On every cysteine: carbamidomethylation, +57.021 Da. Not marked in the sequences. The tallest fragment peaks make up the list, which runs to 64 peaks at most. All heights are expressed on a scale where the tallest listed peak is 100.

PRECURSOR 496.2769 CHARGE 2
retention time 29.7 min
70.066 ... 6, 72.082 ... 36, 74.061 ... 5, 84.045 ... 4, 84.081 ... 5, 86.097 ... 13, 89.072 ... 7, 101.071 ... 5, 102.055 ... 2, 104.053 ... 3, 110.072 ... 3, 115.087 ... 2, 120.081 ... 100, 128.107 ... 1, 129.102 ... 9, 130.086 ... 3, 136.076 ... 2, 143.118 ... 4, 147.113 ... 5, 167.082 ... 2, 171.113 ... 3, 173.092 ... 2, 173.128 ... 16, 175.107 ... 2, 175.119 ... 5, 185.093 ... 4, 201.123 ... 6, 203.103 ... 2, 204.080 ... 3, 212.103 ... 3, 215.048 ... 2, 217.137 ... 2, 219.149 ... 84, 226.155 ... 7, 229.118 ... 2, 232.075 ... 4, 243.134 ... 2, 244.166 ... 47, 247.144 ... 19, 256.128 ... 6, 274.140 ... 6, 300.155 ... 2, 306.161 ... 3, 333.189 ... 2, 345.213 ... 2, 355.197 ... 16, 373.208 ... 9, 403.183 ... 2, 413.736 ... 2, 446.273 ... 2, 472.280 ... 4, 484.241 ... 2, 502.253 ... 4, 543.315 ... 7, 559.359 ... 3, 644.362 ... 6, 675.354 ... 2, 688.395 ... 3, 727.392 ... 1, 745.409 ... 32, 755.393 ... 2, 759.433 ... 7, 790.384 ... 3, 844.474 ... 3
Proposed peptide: FVTTAVEPK, 99%
Mods: none | Chemical formula: C46H74N10O14 | Mass error: +0.7 ppm | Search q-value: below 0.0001 | Precursor neutral mass: 990.539 Da
Fragment ions:
70.07,imm. P
72.08,imm. V
74.06,imm. T
84.05,imm. E-H2O
84.08,imm. K-NH3
102.06,imm. E
120.08,imm. F
129.10,y1-H2O
130.09,y1-NH3
143.12,int AV-CO
147.11,y1
171.11,int AV
173.09,int TA
173.13,int VT-CO
175.11,int TT-CO
185.09,int TT-H2O
201.12,int VT
203.10,int TT
219.15,a2
226.16,y2-H2O
229.12,int VE
244.17,y2
247.14,b2
256.13,int TTA-H2O
274.14,int TTA
300.16,int AVE
355.20,y3-H2O
373.21,y3
413.74,y8-H2O++
472.28,y4
543.32,y5
644.36,y6
727.39,y7-H2O
745.41,y7
844.47,y8

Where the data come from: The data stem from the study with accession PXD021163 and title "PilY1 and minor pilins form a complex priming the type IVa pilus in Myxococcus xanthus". Source organism: Myxococcus xanthus DK 1622. Sample details: strain: DK1622 derivative. Peptides were generated by digestion with trypsin. The instrument used was Q Exactive.